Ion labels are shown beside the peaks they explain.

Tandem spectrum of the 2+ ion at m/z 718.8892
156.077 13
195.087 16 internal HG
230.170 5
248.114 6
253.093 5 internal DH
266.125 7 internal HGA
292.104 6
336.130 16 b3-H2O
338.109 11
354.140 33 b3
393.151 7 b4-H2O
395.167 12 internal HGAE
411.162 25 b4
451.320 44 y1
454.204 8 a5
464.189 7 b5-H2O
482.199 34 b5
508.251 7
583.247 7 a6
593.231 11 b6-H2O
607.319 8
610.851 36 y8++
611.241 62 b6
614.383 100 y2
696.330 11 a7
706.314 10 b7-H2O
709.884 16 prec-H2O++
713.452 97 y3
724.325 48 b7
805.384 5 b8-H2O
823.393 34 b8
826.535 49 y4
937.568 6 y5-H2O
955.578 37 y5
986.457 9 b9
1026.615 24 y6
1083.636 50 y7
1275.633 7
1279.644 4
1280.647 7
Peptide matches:
1. TDHGAEIVYK(+304.21) (confident, 99%)
Theoretical neutral mass: 1435.7632 Da; Bonds covered: 8 of 9; Protein: Microtubule-associated protein tau (Mapt, P10637); Position in protein: 678-687; Organism: Mus musculus

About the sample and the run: Sample species: Mus musculus. Recorded for this sample: extract: streptavidin-enriched biotinylated proteins; fraction: fraction 2. The proteins had been digested by trypsin. Precursor fragmentation: HCD.